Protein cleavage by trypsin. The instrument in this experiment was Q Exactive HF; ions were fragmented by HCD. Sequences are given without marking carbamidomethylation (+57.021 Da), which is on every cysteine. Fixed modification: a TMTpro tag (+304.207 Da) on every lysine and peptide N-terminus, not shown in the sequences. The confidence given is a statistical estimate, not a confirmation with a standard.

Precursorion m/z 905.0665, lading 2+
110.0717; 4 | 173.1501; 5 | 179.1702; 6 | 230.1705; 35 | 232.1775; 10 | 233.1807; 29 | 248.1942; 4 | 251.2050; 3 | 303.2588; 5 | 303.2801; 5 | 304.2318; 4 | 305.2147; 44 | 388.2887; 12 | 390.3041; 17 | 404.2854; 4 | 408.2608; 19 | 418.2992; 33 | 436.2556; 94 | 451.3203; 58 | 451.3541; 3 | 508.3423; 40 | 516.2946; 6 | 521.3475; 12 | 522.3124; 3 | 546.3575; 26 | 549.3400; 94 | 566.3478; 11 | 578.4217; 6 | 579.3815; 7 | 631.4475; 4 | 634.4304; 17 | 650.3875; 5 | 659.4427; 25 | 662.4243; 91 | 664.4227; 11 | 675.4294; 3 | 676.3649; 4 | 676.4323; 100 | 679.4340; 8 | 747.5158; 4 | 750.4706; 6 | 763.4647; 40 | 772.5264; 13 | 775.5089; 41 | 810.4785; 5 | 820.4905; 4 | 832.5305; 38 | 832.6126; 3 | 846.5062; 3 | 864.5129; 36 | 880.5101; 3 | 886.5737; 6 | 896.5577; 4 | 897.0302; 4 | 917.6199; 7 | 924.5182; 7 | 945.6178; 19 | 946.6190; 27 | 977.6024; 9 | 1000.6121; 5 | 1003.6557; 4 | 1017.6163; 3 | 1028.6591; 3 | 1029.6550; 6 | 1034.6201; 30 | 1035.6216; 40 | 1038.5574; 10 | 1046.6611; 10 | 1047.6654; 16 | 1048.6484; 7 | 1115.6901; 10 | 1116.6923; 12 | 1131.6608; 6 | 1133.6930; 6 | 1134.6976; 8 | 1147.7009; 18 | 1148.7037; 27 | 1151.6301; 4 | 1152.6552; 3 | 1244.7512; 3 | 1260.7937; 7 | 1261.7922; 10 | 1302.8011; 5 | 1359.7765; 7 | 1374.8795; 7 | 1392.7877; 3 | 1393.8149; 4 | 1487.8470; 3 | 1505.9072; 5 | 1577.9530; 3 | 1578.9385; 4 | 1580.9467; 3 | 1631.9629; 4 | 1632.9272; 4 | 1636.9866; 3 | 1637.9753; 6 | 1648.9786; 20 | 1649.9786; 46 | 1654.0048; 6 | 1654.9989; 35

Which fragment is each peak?
451.3203: y1, 508.3423: y2, 579.3815: y3, 676.4323: y4, 763.4647: y5, 864.5129: y6, 977.6024: y7, 1034.6201: y8, 1147.7009: y9, 1260.7937: y10, 436.2556: b1, 549.3400: b2, 662.4243: b3, 775.5089: b4, 832.5305: b5, 945.6178: b6, 1046.6611: b7, 1133.6930: b8, 846.5062: y6-H2O, 1028.6591: b7-H2O, 1115.6901: b8-H2O, 408.2608: a1, 521.3475: a2, 634.4304: a3, 747.5158: a4, 917.6199: a6, 896.5577: parent-NH3²⁺, 305.2147: intact tag, 1116.6923: b8-H2O 13C, 1134.6976: b8 13C, 1261.7922: y10 13C

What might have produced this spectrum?
MLILGITSPAGK
ID confidence: 99%

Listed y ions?
y1, y2, y3, y4, y5, y6, y7, y8, y9 and y10.

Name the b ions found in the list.
b1, b2, b3, b4, b5, b6, b7 and b8.